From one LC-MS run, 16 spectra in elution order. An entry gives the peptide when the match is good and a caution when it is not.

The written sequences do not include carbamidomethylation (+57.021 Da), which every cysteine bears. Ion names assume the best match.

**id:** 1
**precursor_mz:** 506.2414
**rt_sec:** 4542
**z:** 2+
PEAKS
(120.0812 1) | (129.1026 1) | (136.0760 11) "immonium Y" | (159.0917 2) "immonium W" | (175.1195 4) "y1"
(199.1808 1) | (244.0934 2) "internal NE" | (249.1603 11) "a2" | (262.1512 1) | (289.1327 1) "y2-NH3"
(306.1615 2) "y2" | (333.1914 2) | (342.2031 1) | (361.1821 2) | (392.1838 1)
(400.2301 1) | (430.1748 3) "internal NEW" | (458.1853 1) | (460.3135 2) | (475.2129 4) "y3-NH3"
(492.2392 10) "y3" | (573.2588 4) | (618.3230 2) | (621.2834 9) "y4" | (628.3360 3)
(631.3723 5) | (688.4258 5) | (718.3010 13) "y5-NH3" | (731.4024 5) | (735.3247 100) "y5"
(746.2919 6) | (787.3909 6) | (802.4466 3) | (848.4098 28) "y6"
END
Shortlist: {"YINEWMR": 0.99}
Calculated mass: 1010.4644 Da
Order not shown by the fragments: none

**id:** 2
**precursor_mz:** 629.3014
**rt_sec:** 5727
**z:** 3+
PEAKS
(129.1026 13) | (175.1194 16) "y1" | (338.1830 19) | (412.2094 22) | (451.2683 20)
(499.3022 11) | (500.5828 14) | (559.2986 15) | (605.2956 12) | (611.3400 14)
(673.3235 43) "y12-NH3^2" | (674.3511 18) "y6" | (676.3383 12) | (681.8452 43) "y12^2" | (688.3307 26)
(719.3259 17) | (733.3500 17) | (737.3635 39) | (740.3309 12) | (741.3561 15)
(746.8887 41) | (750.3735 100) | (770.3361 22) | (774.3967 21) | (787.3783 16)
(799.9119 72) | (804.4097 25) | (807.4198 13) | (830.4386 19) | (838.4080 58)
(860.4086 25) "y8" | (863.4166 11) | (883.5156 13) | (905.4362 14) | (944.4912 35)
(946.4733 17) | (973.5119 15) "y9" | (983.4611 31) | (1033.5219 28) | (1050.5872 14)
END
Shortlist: {"SSYVSEM(ox)ILGEPDSTVR": 0.90}
Calculated mass: 1884.8775 Da
Order not shown by the fragments: S1-S5, E6-I8, G10-E11, P12-V16

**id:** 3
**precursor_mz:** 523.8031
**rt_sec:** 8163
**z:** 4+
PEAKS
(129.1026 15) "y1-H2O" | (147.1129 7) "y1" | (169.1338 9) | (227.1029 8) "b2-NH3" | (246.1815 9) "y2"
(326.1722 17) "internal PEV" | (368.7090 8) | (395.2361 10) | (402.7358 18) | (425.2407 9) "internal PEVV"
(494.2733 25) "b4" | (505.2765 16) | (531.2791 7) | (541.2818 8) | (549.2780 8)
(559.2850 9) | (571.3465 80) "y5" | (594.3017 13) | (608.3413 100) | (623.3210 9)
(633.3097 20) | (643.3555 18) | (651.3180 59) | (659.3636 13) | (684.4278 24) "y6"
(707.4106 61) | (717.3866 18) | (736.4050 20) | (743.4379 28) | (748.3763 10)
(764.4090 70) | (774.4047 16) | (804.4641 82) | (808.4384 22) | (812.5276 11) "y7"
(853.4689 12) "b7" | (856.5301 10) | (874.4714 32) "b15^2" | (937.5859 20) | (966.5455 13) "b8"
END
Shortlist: {"DKLHLVM(ox)INAEKLPEVVK": 0.99}
Calculated mass: 2091.1762 Da
Order not shown by the fragments: D1-H4, L5-M7, N9-E11, P14-E15
Likely interfering peptide: GGQTHLGLPVFNTVK [z=3] - 594.30 -> b6 | 608.34 -> y5 | 651.32 -> b7 | 707.41 -> y6 | 764.41 -> b8 | 804.46 -> y7

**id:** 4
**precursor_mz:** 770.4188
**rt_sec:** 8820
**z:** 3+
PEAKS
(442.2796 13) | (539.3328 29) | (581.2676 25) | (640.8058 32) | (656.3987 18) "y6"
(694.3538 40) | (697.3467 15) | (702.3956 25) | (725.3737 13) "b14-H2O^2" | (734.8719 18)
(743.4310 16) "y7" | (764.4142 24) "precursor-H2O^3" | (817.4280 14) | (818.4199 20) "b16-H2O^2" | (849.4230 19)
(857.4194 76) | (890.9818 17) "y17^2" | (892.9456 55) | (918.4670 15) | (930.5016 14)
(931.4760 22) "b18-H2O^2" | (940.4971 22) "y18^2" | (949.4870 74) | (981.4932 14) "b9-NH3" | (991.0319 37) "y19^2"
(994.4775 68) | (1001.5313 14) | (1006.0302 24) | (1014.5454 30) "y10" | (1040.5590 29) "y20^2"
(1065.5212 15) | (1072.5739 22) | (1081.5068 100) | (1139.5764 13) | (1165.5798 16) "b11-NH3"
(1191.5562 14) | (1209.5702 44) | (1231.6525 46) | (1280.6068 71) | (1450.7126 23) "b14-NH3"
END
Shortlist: {"QTVTVDRPTPSLGDVSPELLGK": 0.90}
Calculated mass: 2308.2274 Da
Order not shown by the fragments: Q1-T2, D6-L12, G13-V15, P17-K22

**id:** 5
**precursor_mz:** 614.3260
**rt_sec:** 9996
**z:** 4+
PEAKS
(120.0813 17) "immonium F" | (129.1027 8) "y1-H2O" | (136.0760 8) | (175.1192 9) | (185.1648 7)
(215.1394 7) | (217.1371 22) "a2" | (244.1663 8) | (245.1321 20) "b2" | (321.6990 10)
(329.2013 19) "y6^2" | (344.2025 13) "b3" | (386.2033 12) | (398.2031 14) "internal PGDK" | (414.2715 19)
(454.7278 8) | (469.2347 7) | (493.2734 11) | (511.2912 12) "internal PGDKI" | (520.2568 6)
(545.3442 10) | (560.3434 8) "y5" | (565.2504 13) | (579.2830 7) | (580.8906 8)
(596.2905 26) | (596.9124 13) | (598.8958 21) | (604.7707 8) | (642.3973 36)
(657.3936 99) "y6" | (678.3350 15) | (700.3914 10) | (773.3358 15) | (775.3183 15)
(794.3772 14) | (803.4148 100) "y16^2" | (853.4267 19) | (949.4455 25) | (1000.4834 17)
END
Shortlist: {"MLVLGSTFPDVHADASGVPGDKIK": 0.60}

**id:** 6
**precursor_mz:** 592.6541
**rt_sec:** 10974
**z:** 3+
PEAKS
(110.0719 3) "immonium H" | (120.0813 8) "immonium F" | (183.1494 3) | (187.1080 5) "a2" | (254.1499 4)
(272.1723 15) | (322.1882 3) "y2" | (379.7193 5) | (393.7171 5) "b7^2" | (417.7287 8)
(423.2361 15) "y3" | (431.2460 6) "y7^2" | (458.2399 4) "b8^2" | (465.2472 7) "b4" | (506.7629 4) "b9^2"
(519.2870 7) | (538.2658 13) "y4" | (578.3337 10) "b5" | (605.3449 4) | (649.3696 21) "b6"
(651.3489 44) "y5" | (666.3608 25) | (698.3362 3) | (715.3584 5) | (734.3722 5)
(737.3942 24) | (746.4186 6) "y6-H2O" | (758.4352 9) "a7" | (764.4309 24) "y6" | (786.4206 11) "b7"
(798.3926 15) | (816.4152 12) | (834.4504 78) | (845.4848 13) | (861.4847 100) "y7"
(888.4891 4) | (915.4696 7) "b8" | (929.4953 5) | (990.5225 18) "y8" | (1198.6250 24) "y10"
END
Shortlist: {"DVLHIAHEPLLDTFR": 0.99}
Calculated mass: 1774.9366 Da
Order not shown by the fragments: D1-H4, F14-R15

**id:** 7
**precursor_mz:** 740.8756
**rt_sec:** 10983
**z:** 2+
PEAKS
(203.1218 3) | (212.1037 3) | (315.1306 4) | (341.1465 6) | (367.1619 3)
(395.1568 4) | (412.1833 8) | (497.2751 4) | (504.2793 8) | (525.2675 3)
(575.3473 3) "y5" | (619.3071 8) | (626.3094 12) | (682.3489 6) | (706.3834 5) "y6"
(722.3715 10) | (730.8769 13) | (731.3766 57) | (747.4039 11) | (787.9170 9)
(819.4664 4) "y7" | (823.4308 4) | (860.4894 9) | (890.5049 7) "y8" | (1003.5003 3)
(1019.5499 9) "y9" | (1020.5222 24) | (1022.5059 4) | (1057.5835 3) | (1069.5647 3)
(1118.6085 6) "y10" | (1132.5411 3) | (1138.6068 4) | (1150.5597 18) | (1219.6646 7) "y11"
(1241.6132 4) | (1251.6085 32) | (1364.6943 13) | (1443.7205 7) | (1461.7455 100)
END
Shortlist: {"TCTVEALMTVVEK": 0.90}
Calculated mass: 1479.7313 Da
Order not shown by the fragments: T1-C2, T9-K13

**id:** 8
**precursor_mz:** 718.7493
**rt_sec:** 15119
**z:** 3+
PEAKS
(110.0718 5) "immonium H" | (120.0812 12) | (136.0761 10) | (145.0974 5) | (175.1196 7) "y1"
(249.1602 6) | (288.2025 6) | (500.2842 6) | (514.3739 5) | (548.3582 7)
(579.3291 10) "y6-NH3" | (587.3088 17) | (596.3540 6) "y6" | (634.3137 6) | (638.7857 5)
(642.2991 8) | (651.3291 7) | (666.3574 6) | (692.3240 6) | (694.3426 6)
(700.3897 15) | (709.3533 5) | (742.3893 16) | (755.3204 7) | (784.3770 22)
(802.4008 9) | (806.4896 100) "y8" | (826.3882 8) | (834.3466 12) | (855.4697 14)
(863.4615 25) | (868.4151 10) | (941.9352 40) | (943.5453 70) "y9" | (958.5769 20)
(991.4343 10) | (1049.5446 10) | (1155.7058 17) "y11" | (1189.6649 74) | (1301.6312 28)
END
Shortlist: {"VPSSLLSDSILVHPLPLGGPR": 0.90}
Calculated mass: 2153.2208 Da
Order not shown by the fragments: V1-I10, L11-V12, P14-L15, P16-P20

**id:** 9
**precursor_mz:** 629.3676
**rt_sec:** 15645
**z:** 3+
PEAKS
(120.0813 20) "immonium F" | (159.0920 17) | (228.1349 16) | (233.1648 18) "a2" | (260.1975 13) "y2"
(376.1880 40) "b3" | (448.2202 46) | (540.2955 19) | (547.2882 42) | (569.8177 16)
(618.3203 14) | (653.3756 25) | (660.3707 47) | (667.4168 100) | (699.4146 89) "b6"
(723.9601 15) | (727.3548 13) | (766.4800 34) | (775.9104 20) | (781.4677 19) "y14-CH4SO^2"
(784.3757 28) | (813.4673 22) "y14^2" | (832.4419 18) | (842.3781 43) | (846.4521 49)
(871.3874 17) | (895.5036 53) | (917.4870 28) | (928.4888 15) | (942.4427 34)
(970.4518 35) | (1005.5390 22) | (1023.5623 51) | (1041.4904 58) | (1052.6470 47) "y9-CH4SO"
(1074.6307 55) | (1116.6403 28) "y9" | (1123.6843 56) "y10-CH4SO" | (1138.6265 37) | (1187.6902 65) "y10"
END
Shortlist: {"FLDLPLATM(ox)RPLLELK": 0.90}
Calculated mass: 1885.0747 Da
Order not shown by the fragments: F1-L2, L4-L6, T8-E14, L15-K16
Likely interfering peptide: VAAGHFGSGWAWLVWDK [z=3] - 448.22 -> y3 | 547.29 -> y4 | 660.37 -> y5 | 727.35 -> b8 | 784.38 -> b9 | 846.45 -> y6 | 917.49 -> y7 | 970.45 -> b10 | 1041.49 -> b11

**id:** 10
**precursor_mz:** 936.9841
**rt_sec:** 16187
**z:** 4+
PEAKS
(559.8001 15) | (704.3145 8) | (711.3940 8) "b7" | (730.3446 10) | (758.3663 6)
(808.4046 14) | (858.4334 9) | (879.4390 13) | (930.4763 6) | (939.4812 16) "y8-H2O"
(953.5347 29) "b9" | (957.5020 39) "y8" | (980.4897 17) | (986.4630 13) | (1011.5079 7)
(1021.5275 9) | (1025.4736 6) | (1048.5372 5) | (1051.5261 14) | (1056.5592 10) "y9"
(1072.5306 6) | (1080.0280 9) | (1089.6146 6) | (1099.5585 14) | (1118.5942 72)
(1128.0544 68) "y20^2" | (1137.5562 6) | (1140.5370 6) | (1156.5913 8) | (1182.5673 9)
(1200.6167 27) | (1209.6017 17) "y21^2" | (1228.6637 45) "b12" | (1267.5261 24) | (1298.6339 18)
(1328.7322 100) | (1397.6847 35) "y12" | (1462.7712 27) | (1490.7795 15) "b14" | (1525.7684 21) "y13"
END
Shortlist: {"KLPDGSLIEFAGVYPLDAAFDKPEDVPQDIKDNK": 0.90}
Calculated mass: 3743.8934 Da
Order not shown by the fragments: K1-L7, I8-E9, F10-G12, P15-D21, P23-D25, P27-K34

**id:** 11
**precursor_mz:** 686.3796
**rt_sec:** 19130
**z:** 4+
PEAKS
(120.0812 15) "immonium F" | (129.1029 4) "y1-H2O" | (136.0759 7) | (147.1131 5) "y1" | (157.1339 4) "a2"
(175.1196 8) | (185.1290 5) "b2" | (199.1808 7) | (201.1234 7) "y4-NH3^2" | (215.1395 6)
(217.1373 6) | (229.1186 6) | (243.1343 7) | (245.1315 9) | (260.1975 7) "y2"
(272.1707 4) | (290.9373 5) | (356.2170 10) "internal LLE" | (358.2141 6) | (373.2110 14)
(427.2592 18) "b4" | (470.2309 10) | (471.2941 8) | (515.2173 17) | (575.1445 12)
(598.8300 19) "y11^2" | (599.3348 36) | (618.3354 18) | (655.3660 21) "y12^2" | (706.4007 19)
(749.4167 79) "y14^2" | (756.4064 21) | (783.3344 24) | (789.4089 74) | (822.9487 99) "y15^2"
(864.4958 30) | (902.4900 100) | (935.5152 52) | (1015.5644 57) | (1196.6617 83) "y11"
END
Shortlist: {"ALLEILAASSEFSTLPLRPGEEGTLK": 0.90}
Calculated mass: 2741.4851 Da
Order not shown by the fragments: A1-L2, L3-E4, I5-E11, S13-T14, P16-T24

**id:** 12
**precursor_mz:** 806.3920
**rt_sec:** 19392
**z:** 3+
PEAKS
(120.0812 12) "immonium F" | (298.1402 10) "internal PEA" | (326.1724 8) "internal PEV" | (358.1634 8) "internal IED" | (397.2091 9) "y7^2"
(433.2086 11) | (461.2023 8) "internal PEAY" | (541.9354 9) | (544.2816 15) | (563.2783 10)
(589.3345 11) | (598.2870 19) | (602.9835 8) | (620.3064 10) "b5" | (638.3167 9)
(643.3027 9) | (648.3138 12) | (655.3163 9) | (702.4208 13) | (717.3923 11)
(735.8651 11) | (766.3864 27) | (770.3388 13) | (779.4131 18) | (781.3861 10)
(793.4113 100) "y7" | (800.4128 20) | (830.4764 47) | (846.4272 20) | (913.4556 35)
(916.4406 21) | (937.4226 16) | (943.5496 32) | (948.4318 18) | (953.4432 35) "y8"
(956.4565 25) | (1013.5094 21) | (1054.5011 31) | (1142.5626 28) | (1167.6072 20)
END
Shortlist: {"FFPEVATTIEDLTCPEAYVSK": 0.60}

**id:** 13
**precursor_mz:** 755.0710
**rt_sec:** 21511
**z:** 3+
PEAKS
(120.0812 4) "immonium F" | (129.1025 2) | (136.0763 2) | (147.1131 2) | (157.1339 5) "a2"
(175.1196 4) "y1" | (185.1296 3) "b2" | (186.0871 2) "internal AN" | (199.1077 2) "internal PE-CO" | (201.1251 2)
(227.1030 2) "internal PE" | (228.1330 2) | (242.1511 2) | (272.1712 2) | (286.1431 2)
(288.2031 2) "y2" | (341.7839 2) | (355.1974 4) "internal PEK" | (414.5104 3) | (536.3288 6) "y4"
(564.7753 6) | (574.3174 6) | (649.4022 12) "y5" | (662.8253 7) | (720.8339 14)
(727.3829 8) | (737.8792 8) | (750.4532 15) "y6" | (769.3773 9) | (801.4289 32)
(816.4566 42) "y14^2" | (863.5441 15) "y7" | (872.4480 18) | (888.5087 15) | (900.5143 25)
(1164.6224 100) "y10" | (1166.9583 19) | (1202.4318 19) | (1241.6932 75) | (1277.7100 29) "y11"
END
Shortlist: {"ALANFDPEKIGEDLTLTFLR": 0.99}
Calculated mass: 2262.1896 Da
Order not shown by the fragments: A1-L2, A3-D6, P7-K9, G11-D13, T17-F18

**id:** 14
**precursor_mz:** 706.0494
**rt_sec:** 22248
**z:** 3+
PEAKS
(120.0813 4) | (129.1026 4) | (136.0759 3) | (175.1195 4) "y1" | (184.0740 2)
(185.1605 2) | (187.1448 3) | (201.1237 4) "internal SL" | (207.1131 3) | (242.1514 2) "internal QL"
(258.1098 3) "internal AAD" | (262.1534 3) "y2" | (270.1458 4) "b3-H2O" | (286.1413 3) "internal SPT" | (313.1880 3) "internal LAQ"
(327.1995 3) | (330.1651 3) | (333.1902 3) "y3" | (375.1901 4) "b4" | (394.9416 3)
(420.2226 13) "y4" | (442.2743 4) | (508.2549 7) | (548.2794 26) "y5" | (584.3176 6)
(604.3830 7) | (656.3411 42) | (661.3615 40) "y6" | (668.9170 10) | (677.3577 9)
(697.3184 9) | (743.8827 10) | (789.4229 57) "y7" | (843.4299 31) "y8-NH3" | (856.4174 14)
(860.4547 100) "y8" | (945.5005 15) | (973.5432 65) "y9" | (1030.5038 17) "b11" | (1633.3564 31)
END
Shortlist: {"SSLSPTSLAADILAQLQSASR": 0.99}
Calculated mass: 2115.1172 Da
Order not shown by the fragments: S1-S4, P5-D11

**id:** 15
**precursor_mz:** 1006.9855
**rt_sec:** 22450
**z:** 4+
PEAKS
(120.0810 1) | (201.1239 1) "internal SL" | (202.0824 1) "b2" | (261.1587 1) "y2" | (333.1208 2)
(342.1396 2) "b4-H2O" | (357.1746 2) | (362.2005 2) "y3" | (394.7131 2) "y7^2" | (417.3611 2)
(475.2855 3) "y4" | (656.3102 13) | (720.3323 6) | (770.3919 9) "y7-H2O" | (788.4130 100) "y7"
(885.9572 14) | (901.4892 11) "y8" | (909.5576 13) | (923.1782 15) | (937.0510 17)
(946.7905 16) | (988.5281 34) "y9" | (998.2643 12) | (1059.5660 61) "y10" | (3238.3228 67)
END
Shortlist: {"NSSASGESTGSLTLSQNDLTAALECVGESVASIPTDLTNK": 0.60}

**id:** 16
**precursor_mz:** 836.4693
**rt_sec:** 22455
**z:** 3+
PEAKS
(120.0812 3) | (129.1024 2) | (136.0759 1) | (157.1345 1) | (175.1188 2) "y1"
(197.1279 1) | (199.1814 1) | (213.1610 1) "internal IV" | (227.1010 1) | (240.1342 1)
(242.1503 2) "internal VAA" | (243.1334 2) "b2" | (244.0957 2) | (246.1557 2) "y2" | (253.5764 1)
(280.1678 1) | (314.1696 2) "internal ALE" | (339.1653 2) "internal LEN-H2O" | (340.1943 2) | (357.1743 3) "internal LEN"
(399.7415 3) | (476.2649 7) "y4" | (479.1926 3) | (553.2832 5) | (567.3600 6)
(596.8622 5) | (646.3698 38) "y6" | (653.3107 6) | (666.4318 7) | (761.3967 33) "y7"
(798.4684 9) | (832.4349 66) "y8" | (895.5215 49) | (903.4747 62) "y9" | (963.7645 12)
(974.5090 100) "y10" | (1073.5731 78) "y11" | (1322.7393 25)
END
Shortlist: {"IEKPIALENIAEIVAAADGIMVAR": 0.90}
Calculated mass: 2506.3829 Da
Order not shown by the fragments: I1-E2, K3-I13, G19-I20, M21-V22

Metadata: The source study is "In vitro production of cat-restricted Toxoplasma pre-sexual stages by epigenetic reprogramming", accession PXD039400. The study's record names Homo sapiens and Toxoplasma gondii RH. The sample: strain: RH AP2XII-1 mAID / AP2XI-2 mAID; material: infected human foreskin fibroblast cells; genotype: AP2XII-1 and AP2XI-2 conditional double knockdown (auxin-inducible degron); treatment: indole-3-acetic acid (AP2 depletion); time: 48 h; medium: DMEM with 10% fetal bovine serum. Digestion of the proteins employed trypsin. Which instrument? Q Exactive HF.